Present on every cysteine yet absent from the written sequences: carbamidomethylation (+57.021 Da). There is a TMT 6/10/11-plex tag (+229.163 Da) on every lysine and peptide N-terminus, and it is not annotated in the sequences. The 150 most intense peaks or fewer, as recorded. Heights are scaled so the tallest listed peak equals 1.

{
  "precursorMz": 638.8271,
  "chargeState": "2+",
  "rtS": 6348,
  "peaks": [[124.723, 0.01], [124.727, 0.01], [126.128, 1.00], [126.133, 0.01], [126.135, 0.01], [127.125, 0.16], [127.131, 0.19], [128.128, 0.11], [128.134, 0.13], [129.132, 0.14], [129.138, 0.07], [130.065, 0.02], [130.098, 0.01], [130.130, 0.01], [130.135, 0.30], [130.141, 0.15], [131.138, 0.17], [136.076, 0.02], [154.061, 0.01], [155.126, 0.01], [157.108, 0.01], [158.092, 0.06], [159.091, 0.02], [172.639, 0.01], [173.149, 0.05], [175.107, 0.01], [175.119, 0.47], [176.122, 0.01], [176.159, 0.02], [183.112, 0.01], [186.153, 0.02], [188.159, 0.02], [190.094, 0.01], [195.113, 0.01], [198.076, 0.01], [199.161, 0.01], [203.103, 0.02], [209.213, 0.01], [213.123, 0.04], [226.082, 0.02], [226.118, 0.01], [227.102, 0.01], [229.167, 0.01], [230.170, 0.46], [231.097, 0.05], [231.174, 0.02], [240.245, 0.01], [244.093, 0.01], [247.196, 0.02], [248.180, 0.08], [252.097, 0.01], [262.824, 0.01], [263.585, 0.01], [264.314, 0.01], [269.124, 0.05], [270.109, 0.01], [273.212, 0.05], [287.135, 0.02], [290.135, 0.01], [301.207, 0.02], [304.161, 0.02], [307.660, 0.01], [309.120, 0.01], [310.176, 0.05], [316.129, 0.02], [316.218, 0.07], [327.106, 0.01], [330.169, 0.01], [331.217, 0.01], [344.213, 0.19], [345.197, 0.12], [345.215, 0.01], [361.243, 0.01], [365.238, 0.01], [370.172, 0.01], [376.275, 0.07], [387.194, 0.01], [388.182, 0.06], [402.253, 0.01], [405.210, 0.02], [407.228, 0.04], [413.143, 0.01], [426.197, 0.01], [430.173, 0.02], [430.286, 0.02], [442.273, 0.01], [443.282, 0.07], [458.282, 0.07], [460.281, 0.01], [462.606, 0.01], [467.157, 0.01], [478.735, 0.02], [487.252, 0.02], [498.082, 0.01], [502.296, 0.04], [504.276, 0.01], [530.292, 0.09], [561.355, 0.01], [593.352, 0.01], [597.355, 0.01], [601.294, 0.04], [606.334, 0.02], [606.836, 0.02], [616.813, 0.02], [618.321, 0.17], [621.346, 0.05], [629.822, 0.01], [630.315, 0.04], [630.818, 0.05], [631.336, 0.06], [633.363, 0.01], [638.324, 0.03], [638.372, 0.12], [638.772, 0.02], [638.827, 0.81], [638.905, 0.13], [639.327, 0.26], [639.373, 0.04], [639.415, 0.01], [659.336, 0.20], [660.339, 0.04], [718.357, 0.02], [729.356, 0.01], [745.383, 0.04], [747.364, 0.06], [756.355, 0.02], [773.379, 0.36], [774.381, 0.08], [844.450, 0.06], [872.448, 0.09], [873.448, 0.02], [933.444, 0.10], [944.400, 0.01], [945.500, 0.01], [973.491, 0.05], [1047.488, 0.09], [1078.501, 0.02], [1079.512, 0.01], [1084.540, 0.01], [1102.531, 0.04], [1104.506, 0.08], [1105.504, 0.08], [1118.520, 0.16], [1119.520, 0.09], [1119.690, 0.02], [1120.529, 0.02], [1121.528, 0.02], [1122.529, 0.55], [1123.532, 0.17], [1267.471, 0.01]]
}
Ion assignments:
  126.128 reporter
  638.827 precursor²⁺
  175.119 y_1
  230.170 intact tag
  773.379 b_4
  130.135 reporter
  639.327 precursor²⁺ 13C
  659.336 b_3
  344.213 b_1
  127.131 reporter
  618.321 y_5
  131.138 reporter
  127.125 reporter
  130.141 reporter
  129.132 reporter
  128.134 reporter
  128.128 reporter
  933.444 y_7
  872.448 b_5
  530.292 b_2
  774.381 b_4 13C
  129.138 reporter
  316.218 a_1
  844.450 a_5
  158.092 y_1-NH3
  747.364 y_6
  631.336 a_3
  388.182 y_3-NH3
  973.491 b_6
  630.818 precursor-NH3²⁺ 13C
  231.097 int. TE
  1102.531 b_7
  502.296 a_2
  745.383 a_4
  660.339 b_3 13C
  630.315 precursor-NH3²⁺
  601.294 y_5-NH3
  231.174 intact tag 13C
  430.173 int. WEN
  487.252 y_4-NH3
  405.210 y_3
  304.161 y_2
  873.448 b_5 13C
  287.135 y_2-NH3
  203.103 int. TE-CO
  159.091 imm(W)
  756.355 b_4-NH3
  316.129 int. WE
  226.082 int. EN-H2O
  629.822 precursor-H2O²⁺
  504.276 y_4
  345.215 b_1 13C
  945.500 a_6
  729.356 y_6-H2O
  330.169 int. VTE
  176.122 y_1 13C
  244.093 int. EN
  126.135 reporter
  157.108 y_1-H2O
  130.130 reporter
  126.133 reporter
Best candidate: NWENVTER [0.99]
Modifications: only the fixed ones; Formula: C52[13C]4H86N15[15N]O18; Monoisotopic mass: 1275.6411 Da; Error: -1.1 ppm; Bonds covered: 7 of 7; Protein match: Superoxide dismutase [Mn], mitochondrial (SOD2, P04179); Protein positions: 209-216; Species: Homo sapiens; Measured neutral mass: 1275.640 Da; Residues the ladder does not order: none

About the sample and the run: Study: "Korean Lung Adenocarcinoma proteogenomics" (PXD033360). Sampled organism(s): Homo sapiens. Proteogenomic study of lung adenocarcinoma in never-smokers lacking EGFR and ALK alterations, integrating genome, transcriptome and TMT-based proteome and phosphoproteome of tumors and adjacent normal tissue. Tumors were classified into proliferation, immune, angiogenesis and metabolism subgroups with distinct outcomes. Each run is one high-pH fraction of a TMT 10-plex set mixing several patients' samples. Conditions of this sample: material: lung tissue; clinical group: never-smoker lung adenocarcinoma without EGFR or ALK alteration; extract: tryptic peptides, high-pH reversed-phase fraction, global proteome; fraction: 3. The sample was digested using trypsin. Mass spectrometer: Q Exactive. Fragmentation method: HCD.